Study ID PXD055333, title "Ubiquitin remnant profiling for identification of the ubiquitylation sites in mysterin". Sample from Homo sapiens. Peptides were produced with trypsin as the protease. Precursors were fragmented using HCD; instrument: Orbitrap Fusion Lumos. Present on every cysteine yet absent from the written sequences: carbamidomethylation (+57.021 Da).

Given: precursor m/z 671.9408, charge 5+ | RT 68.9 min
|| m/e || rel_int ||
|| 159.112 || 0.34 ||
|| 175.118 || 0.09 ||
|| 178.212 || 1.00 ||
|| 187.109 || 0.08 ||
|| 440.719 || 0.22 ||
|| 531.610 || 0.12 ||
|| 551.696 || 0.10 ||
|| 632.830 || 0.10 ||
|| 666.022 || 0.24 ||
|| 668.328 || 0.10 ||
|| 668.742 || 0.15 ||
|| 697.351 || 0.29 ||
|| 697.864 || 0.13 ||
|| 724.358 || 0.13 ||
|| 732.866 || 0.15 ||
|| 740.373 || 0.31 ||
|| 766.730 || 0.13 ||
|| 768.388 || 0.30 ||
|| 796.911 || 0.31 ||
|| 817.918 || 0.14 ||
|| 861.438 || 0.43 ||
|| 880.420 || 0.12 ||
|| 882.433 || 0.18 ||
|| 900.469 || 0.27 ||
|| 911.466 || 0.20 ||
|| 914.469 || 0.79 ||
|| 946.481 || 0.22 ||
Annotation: y1 +R (175.12); y7 (880.42); y7(2+) (440.72); y12(2+) (740.37); y13(2+) +L (796.91); y13(3+) (531.61); y14(2+) +E (861.44); y16(2+) +AV (946.48); b9(2+) (632.83); b10(2+) +E (697.35); b11(2+) +A (732.87); b12(2+) +A (768.39); b13(2+) +V (817.92); b14(2+) +E (882.43); b11-NH3(2+) (724.36); precursor-H2O(5+) (668.33)
ID: HRTQK(gg)EIEQEAAVELSQLRDPQHDLDR
Match probability: 0.90
Chemical formula: C139H227N47O50 | Bonds covered: 9 of 26 | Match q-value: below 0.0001 | Protein: Cytochrome b-c1 complex subunit Rieske, mitochondrial (UQCRFS1, P47985) | Residues: 178-204 | Neutral mass: 3354.668 Da | Stretches of unproven order: H1-Q9, S16-D20, P21-D26